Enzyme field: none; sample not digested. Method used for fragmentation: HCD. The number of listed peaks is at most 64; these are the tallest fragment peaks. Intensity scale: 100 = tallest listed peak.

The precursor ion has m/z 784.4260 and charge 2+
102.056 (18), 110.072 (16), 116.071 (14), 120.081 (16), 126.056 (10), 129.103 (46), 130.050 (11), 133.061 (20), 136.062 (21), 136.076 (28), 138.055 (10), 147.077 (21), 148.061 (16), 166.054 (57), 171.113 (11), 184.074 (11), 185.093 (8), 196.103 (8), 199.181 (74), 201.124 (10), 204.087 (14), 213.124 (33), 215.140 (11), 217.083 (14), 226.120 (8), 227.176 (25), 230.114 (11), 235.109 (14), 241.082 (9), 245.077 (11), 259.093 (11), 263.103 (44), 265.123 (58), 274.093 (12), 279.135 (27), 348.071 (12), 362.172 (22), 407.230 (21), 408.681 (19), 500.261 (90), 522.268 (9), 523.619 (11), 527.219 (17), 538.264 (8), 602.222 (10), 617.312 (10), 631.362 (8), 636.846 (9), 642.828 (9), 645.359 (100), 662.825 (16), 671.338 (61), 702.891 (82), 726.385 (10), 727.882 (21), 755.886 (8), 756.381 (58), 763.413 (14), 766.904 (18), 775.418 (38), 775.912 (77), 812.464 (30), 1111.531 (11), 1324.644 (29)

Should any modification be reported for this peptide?
No.

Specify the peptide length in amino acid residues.
Number of residues: 14.

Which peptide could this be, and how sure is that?
IIGGVESRPHSRPY
Posterior probability: 99%

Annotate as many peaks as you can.
- 102.056: imm E
- 110.072: imm H
- 136.076: imm Y
- 171.113: internal IG
- 199.181: a2
- 217.083: internal ES
- 227.176: b2
- 279.135: y2
- 500.261: y8²⁺
- 522.268: y4
- 636.846: b12-NH3²⁺
- 642.828: y11²⁺
- 645.359: b12²⁺
- 662.825: y12-NH3²⁺
- 671.338: y12²⁺
- 727.882: y13²⁺
- 756.381: y6
- 775.418: parent-H2O²⁺
- 775.912: parent-NH3²⁺
- 812.464: b8
- 1111.531: y9-NH3
- 1324.644: y12-NH3